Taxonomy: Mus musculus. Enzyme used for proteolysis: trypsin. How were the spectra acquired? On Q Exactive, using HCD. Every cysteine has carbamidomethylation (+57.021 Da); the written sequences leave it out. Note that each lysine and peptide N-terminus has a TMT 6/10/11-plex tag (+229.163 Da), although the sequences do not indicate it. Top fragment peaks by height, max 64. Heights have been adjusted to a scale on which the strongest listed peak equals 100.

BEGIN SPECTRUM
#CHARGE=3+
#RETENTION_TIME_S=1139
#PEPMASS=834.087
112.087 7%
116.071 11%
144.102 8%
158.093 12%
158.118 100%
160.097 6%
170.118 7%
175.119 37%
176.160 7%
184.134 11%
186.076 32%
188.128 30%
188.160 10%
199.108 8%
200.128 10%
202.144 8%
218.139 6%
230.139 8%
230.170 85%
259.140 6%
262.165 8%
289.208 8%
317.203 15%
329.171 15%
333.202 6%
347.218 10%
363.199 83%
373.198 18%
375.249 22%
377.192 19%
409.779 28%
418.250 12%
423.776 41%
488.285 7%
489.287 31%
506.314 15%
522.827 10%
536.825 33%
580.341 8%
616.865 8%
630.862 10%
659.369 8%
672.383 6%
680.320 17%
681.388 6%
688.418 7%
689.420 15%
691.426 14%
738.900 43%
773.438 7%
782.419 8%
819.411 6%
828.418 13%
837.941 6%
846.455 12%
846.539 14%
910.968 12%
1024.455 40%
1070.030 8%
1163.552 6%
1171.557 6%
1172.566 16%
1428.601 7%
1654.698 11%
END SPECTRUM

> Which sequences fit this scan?
STAKPESTTN(+0.98)SQETTDSTR
ID confidence: very strong

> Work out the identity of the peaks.
230.170 (tag ion); 363.199 (y3); 738.900 (b10 2+); 423.776 (b4 2+); 1024.455 (y9); 175.119 (y1); 536.825 (b6 2+); 489.287 (b3); 680.320 (y6); 317.203 (b1); 846.539 (b4); 828.418 (parent-NH3 3+); 418.250 (b2); 158.093 (y1-NH3); 910.968 (b13 2+); 1654.698 (y15); 630.862 (b8 2+); 580.341 (b7 2+); 289.208 (a1); 782.419 (b11 2+); 112.087 (imm(R-NH3)); 1428.601 (y13); 681.388 (b9 2+); 259.140 (y2-NH3); 837.941 (b12-NH3 2+); 672.383 (b9-H2O 2+)

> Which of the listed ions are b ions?
b1, b2, b3, b4, b6, b7, b8, b9, b10, b11 and b13.

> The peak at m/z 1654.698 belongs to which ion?
The peak at m/z 1654.698 is assigned to y15, which represents the last 15 residues (PESTTNSQETTDSTR), charge 1+.